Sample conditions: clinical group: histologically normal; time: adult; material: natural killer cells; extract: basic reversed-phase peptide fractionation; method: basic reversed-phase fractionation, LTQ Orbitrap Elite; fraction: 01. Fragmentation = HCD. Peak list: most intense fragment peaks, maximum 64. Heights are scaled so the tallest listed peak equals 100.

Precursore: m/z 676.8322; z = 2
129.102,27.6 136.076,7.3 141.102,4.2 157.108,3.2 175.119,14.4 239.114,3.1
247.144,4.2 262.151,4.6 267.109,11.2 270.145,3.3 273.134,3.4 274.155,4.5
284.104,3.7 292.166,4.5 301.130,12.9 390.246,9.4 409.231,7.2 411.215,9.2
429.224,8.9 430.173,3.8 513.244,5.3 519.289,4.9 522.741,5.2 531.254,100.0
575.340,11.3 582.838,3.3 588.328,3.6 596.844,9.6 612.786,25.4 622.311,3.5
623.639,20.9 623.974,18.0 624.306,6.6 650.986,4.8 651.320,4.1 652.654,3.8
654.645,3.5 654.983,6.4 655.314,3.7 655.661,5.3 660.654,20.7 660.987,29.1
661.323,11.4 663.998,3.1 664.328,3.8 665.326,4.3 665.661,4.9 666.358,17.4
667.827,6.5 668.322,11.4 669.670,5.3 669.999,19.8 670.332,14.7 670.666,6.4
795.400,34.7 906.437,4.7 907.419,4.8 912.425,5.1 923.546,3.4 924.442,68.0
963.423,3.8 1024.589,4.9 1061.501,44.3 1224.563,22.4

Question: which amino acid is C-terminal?
R, arginine.

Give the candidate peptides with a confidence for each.
1) KYHEEFEKSR, confident

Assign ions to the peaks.
y8++: 531.25
y7: 924.44
y8: 1061.50
y6: 795.40
y9++: 612.79
y9: 1224.56
y5: 666.36
y1: 175.12
int(YH): 301.13
parent-NH3++: 668.32
int(HE): 267.11
y3: 390.25
b3-H2O: 411.22
b3: 429.22
imm Y: 136.08
parent-H2O++: 667.83
y8-NH3++: 522.74
y4: 519.29
y7-NH3: 907.42
y7-H2O: 906.44
y2: 262.15
b2: 292.17
b2-H2O: 274.16
int(YHE): 430.17
b7: 963.42
int(YH-CO): 273.13
y1-H2O: 157.11
int(HE-CO): 239.11

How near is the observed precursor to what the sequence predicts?
From the calculated m/z, 676.8333, an error of -1.6 ppm follows.

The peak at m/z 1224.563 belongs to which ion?
The peak at m/z 1224.563 belongs to y9, i.e. the last 9 residues (YHEEFEKSR), charge 1+.

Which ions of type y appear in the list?
y1, y2, y3, y4, y5, y6, y7, y8 and y9.

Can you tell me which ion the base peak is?
You are looking at y8++ at m/z 531.254, which corresponds to the last 8 residues (HEEFEKSR), charge 2+.